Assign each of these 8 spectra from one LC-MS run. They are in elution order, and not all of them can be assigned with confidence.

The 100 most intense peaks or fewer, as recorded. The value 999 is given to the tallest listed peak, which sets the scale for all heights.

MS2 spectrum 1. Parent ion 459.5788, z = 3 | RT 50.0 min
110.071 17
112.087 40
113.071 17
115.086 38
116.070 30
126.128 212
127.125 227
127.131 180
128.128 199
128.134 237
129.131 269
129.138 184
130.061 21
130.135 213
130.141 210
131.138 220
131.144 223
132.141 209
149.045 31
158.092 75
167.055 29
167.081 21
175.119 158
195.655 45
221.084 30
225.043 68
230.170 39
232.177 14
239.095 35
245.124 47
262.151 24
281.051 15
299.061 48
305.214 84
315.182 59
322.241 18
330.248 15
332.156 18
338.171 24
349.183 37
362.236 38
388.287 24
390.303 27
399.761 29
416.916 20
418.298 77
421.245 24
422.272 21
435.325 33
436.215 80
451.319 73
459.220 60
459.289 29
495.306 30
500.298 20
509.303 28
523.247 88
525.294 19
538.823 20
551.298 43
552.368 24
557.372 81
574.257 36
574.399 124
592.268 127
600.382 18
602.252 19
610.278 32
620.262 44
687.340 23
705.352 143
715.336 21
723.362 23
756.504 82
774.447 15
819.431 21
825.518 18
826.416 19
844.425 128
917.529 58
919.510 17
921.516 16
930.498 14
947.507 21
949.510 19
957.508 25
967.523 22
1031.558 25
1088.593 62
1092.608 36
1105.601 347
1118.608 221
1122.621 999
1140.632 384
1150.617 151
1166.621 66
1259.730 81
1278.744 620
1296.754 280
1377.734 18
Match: (+304.21)-IRLS(+79.97)SSSSR
Estimated probability: 98%
Precursor mass error: +0.0 ppm
Cleavages seen: 7 of 8
Species: Mus musculus
Measured neutral mass: 1375.715 Da
Peak assignments: imm R-NH3 at 112.087; reporter at 126.128; reporter at 127.125; reporter at 127.131; reporter at 128.128; reporter at 128.134; reporter at 129.131; reporter at 129.138; reporter at 130.135; reporter at 130.141; reporter at 131.138; reporter at 131.144; reporter at 132.141; y1-NH3 at 158.092; y1 at 175.119; y2-NH3 at 245.124; y2 at 262.151; cleaved tag at 305.214; y3-NH3 at 332.156; y3 at 349.183; a1 at 390.303; b1 at 418.298; b5-H3PO4++ at 422.272; y4 at 436.215; b7-H3PO4++ at 509.303; y5 at 523.247; b2-NH3 at 557.372; b2 at 574.399; y6-H3PO4 at 592.268; y7-H3PO4 at 705.352; b4-H3PO4 at 756.504

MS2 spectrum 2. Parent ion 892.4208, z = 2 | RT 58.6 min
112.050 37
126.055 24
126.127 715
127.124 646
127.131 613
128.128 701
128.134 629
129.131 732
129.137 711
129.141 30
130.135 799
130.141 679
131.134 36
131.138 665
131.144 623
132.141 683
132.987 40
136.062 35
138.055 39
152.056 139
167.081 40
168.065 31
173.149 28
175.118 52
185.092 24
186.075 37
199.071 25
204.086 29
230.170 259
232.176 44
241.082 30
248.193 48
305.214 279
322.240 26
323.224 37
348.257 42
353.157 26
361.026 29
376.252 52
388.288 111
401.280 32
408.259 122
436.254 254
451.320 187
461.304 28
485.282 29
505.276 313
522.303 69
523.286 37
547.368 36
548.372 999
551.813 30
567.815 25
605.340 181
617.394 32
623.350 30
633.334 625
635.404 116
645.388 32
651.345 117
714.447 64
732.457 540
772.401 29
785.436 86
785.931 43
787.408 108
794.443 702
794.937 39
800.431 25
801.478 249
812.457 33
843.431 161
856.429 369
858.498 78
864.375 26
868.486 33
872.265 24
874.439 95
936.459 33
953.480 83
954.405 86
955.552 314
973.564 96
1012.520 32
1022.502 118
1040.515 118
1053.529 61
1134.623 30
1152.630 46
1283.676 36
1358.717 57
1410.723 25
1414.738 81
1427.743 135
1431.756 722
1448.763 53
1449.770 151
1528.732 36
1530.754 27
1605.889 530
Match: (+304.21)-MS(+79.97)QPGS(+79.97)PSPK(+304.21)
Estimated probability: 99%
Precursor mass error: -0.2 ppm
Cleavages seen: 6 of 9
Species: Mus musculus
Measured neutral mass: 1782.827 Da
Peak assignments: reporter at 126.127; reporter at 127.124; reporter at 127.131; reporter at 128.128; reporter at 128.134; reporter at 129.131; reporter at 129.137; reporter at 129.141; reporter at 130.135; reporter at 130.141; reporter at 131.134; reporter at 131.138; reporter at 131.144; reporter at 132.141; int. PS-H2O at 167.081; int. PS at 185.092; cleaved tag at 305.214; a1 at 408.259; b1 at 436.254; y1 at 451.320; b2-H3PO4 at 505.276; y2 at 548.372; y3-H2O at 617.394; b3-H3PO4 at 633.334; y3 at 635.404; y4-H2O at 714.447; y4 at 732.457; b5-H3PO4 at 787.408; y5-H3PO4 at 801.478; precursor-H3PO4++ at 843.431; y6-H3PO4 at 858.498; b6-H3PO4 at 954.405; y7-H3PO4 at 955.552; y7 at 1053.529

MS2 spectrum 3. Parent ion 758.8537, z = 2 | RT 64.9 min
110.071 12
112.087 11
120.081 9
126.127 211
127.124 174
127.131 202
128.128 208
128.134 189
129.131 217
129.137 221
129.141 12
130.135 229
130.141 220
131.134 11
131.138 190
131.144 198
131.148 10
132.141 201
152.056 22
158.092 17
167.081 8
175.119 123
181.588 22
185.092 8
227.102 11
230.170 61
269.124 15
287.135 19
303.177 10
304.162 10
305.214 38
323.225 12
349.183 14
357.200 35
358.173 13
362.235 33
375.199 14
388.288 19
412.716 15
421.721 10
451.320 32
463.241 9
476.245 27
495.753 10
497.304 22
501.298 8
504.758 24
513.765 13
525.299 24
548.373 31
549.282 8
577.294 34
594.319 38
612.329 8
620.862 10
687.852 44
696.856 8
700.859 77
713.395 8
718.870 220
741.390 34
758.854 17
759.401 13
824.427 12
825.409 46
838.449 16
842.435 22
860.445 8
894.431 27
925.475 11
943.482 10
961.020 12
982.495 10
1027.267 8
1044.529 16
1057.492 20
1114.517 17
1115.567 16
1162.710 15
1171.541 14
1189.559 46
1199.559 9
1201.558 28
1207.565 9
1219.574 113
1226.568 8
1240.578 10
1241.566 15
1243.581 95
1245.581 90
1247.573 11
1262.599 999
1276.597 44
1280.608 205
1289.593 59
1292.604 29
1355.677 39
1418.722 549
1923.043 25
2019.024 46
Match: (+304.21)-GYS(+79.97)FTTTAER
Estimated probability: 90%
Precursor mass error: -0.2 ppm
Cleavages seen: 8 of 9
Measured neutral mass: 1515.693 Da
Peak assignments: imm R-NH3 at 112.087; imm F at 120.081; reporter at 126.127; reporter at 127.124; reporter at 127.131; reporter at 128.128; reporter at 128.134; reporter at 129.131; reporter at 129.137; reporter at 129.141; reporter at 130.135; reporter at 130.141; reporter at 131.134; reporter at 131.138; reporter at 131.144; reporter at 131.148; reporter at 132.141; y1-NH3 at 158.092; y1 at 175.119; y2-NH3 at 287.135; y2 at 304.162; cleaved tag at 305.214; y3-NH3 at 358.173; b1 at 362.235; y3 at 375.199; y4 at 476.245; a2 at 497.304; b2 at 525.299; y5 at 577.294; b3-H3PO4 at 594.319; b4-H3PO4 at 741.390; precursor++ at 758.854; y7 at 825.409; b5-H3PO4 at 842.435; y8-H3PO4 at 894.431; b6-H3PO4 at 943.482; b7-H3PO4 at 1044.529; y9-H3PO4 at 1057.492; b8-H3PO4 at 1115.567

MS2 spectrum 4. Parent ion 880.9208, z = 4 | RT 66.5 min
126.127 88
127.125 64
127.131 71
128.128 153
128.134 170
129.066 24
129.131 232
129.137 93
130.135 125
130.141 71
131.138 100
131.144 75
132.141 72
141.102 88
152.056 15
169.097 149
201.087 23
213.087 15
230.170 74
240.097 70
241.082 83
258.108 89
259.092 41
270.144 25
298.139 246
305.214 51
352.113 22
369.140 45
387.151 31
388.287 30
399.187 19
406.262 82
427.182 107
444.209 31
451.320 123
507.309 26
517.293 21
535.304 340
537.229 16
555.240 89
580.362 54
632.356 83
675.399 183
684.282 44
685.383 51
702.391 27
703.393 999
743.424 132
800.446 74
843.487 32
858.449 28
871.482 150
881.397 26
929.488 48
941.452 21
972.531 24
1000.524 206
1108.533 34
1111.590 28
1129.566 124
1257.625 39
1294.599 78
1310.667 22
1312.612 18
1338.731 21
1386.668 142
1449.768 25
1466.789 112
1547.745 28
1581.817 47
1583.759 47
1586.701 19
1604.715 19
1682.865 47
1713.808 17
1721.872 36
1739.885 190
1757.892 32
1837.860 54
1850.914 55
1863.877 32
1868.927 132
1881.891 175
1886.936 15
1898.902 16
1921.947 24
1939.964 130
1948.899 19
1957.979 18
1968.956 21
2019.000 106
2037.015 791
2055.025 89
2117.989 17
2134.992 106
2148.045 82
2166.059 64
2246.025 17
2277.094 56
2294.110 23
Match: (+304.21)-TEPAPAEEQEPAEGTDQARLS(+79.97)ADYEK(+304.21)
Estimated probability: 99%
Precursor mass error: +0.0 ppm
Cleavages seen: 16 of 25
Species: Mus musculus
Measured neutral mass: 3519.654 Da
Peak assignments: reporter at 126.127; reporter at 127.125; reporter at 127.131; reporter at 128.128; reporter at 128.134; reporter at 129.131; reporter at 129.137; reporter at 130.135; reporter at 130.141; reporter at 131.138; reporter at 131.144; reporter at 132.141; int. PA-CO at 141.102; int. PA at 169.097; int. AE at 201.087; int. EQ-H2O at 240.097; int. EE-H2O at 241.082; int. EQ at 258.108; int. EE at 259.092; int. EPA at 298.139; cleaved tag at 305.214; int. EEQ-H2O at 369.140; int. EEQ at 387.151; b1 at 406.262; int. PAEE at 427.182; y1 at 451.320; a2 at 507.309; b2-H2O at 517.293; b2 at 535.304; int. PAEEQ at 555.240; y2 at 580.362; b3 at 632.356; a4 at 675.399; int. PAEEQE at 684.282; b4-H2O at 685.383; b4 at 703.393; y3 at 743.424; b5 at 800.446; a6 at 843.487; y4 at 858.449; b6 at 871.482; y5 at 929.488; a7 at 972.531; b7 at 1000.524; y7-H3PO4 at 1111.590; b8 at 1129.566; b9 at 1257.625; y9-H3PO4 at 1338.731; b10 at 1386.668; y10-H3PO4 at 1466.789; y10-NH3 at 1547.745; y11-H3PO4 at 1581.817; y12-H3PO4 at 1682.865; y13-H3PO4 at 1739.885; y13 at 1837.860; y14-H3PO4 at 1868.927; y15-H3PO4 at 1939.964; y14-H2O at 1948.899; y16-H3PO4 at 2037.015; y16 at 2134.992; y17-H3PO4 at 2166.059; y17-H2O at 2246.025

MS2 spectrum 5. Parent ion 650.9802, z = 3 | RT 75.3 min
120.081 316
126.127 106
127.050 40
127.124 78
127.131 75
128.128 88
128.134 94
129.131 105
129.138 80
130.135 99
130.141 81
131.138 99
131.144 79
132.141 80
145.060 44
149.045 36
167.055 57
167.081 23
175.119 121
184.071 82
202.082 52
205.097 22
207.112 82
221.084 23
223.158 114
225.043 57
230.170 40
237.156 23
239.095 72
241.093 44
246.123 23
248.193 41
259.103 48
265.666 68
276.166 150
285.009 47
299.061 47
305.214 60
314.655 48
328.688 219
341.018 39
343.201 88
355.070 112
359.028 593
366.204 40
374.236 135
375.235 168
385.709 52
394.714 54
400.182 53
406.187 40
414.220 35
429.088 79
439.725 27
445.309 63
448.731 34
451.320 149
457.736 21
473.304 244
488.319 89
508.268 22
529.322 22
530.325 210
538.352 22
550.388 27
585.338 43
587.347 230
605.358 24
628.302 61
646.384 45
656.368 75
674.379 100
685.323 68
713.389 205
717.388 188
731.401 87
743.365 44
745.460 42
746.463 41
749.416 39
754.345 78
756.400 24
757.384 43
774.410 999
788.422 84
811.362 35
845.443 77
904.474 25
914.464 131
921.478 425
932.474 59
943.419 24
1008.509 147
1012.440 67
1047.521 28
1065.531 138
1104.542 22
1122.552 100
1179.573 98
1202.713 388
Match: (+304.21)-S(+79.97)VGGSGGGSFGDNLVTR
Estimated probability: 99%
Precursor mass error: +1.0 ppm
Cleavages seen: 13 of 16
Measured neutral mass: 1949.919 Da
Peak assignments: imm F at 120.081; reporter at 126.127; int. GS-H2O at 127.050; reporter at 127.124; reporter at 127.131; reporter at 128.128; reporter at 128.134; reporter at 129.131; reporter at 129.138; reporter at 130.135; reporter at 130.141; reporter at 131.138; reporter at 131.144; reporter at 132.141; int. GS at 145.060; y1 at 175.119; int. GGS-H2O at 184.071; int. GGS at 202.082; int. FG at 205.097; int. GGSG at 259.103; y2 at 276.166; cleaved tag at 305.214; y3 at 375.235; int. GDNL at 400.182; b2-H3PO4 at 473.304; y4 at 488.319; b3-H3PO4 at 530.325; y5-NH3 at 585.338; b4-H3PO4 at 587.347; b3 at 628.302; b5-H3PO4 at 674.379; b4 at 685.323; y6 at 717.388; b6-H3PO4 at 731.401; b5-H2O at 754.345; y7-H2O at 756.400; y7-NH3 at 757.384; y7 at 774.410; b7-H3PO4 at 788.422; b6-H2O at 811.362; b8-H3PO4 at 845.443; y8 at 921.478; b9-H3PO4 at 932.474; b8 at 943.419; y9 at 1008.509; b9-H2O at 1012.440; y10-H2O at 1047.521; y10 at 1065.531; y11-H2O at 1104.542; y11 at 1122.552; y12 at 1179.573

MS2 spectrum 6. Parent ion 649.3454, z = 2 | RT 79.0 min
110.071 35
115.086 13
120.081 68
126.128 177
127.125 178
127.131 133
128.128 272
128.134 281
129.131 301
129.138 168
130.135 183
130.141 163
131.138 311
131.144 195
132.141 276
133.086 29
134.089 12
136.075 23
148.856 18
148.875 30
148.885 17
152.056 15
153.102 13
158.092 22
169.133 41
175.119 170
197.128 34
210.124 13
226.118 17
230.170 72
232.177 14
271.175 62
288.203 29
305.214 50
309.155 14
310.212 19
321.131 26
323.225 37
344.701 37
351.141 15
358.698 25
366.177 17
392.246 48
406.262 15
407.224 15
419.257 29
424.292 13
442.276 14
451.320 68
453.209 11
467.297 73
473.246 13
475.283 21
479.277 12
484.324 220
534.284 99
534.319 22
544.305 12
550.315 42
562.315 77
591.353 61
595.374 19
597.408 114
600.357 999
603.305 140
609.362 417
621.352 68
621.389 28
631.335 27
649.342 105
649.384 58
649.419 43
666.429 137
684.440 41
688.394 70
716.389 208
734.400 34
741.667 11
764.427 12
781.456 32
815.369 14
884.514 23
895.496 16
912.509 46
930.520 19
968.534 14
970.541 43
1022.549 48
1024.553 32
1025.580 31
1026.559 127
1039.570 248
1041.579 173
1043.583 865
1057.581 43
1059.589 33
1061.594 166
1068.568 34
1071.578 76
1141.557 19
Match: (+304.21)-NDS(+79.97)IPVLR
Estimated probability: 99%
Precursor mass error: -0.1 ppm
Cleavages seen: 6 of 7
Species: Mus musculus
Measured neutral mass: 1296.676 Da
Peak assignments: reporter at 126.128; reporter at 127.125; reporter at 127.131; reporter at 128.128; reporter at 128.134; reporter at 129.131; reporter at 129.138; reporter at 130.135; reporter at 130.141; reporter at 131.138; reporter at 131.144; reporter at 132.141; y1-NH3 at 158.092; y1 at 175.119; y2-NH3 at 271.175; y2 at 288.203; cleaved tag at 305.214; int. IPV at 310.212; b1 at 419.257; y4-NH3 at 467.297; y4 at 484.324; b2 at 534.284; y5 at 597.408; precursor-H3PO4++ at 600.357; b3-H3PO4 at 603.305; precursor++ at 649.342; y6-H3PO4 at 666.429; b4-H3PO4 at 716.389; y7-H3PO4 at 781.456; b6-H3PO4 at 912.509

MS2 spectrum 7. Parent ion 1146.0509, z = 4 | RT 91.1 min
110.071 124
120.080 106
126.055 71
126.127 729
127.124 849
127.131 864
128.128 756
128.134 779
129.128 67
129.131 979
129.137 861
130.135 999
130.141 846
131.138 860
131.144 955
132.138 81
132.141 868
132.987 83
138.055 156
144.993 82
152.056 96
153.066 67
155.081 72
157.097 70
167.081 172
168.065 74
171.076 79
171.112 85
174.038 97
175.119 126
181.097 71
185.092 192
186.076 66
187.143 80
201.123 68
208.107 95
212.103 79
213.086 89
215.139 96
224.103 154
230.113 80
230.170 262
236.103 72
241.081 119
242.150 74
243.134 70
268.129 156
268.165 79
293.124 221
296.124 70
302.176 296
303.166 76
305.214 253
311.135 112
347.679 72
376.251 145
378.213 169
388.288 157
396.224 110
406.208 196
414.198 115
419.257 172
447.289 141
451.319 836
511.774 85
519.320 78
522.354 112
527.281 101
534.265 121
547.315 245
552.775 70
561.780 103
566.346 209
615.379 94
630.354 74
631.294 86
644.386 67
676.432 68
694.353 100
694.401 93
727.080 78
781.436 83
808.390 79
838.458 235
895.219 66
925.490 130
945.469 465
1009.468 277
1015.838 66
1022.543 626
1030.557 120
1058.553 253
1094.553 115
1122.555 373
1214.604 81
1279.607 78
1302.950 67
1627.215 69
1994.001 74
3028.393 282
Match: (+304.21)-NQM(+15.99)GGSNISS(+79.97)PGLQPSTQLSNLGSTETLEETPSGSQDK(+304.21)
Estimated probability: 35%
Next best: (+304.21)-NQM(+15.99)GGSNISSPGLQPSTQLSNLGSTETLEET(+79.97)PSGSQDK(+304.21) - 10%; (+304.21)-NQM(+15.99)GGSNISSPGLQPS(+79.97)TQLSNLGSTETLEETPSGSQDK(+304.21) - 10%; (+304.21)-NQM(+15.99)GGSNISSPGLQPSTQLS(+79.97)NLGSTETLEETPSGSQDK(+304.21) - 10%; another sequence or form - 35%
Measured neutral mass: 4580.174 Da
Peak assignments (best match): reporter at 126.127; reporter at 127.124; reporter at 127.131; reporter at 128.128; reporter at 128.134; reporter at 129.128; reporter at 129.131; reporter at 129.137; reporter at 130.135; reporter at 130.141; reporter at 131.138; reporter at 131.144; reporter at 132.138; reporter at 132.141; int. PGL at 268.165; cleaved tag at 305.214; int. PGLQ at 396.224; int. QPST at 414.198; b1 at 419.257; y1 at 451.319; y7++ at 511.774; a2 at 519.320; int. PSTQL at 527.281; b2 at 547.315; y2 at 566.346; b3-CH4SO at 630.354; b3 at 694.353; y3 at 694.401; y4 at 781.436; b5 at 808.390; y5 at 838.458; y6 at 925.490; b7-CH4SO at 945.469; b7 at 1009.468; y7 at 1022.543; b8-CH4SO at 1058.553; a8 at 1094.553; b8 at 1122.555

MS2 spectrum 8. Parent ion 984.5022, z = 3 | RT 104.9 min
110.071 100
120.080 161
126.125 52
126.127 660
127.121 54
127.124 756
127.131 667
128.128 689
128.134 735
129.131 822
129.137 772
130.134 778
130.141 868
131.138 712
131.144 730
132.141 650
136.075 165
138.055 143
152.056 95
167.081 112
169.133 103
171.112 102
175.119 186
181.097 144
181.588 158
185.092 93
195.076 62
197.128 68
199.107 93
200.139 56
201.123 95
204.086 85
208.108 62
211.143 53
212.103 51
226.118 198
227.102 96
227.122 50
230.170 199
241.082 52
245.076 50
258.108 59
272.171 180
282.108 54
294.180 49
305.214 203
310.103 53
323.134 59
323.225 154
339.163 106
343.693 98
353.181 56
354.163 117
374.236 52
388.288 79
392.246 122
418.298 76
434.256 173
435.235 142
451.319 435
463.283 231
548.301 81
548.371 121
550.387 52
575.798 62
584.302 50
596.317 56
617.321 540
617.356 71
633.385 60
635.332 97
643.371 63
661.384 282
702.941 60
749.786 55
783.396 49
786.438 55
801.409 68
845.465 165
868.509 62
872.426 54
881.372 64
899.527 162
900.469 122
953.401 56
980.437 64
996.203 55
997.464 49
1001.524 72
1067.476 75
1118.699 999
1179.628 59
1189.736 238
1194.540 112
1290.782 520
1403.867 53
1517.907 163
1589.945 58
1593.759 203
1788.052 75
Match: (+304.21)-ENS(+79.97)PSVS(+79.97)PTANITAPFGLK(+304.21)PR
Estimated probability: 75%
Next best: (+304.21)-ENSPS(+79.97)VS(+79.97)PTANITAPFGLK(+304.21)PR - 20%
Species: Mus musculus
Measured neutral mass: 2950.485 Da
Peak assignments (best match): imm F at 120.080; reporter at 126.125; reporter at 126.127; reporter at 127.121; reporter at 127.124; reporter at 127.131; reporter at 128.128; reporter at 128.134; reporter at 129.131; reporter at 129.137; reporter at 130.134; reporter at 130.141; reporter at 131.138; reporter at 131.144; reporter at 132.141; y1 at 175.119; y2 at 272.171; cleaved tag at 305.214; b1 at 434.256; b2 at 548.301; b3-H3PO4 at 617.321; b5-H3PO4 at 801.409; b5-H2O at 881.372; b6-H3PO4 at 900.469; b6-H2O at 980.437; b7-H3PO4 at 1067.476; y7 at 1118.699; y8 at 1189.736; y9 at 1290.782; y10 at 1403.867; y11 at 1517.907

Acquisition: Species sampled: Mus musculus. Proteins were digested with trypsin. The instrument in this experiment was Orbitrap Fusion Lumos.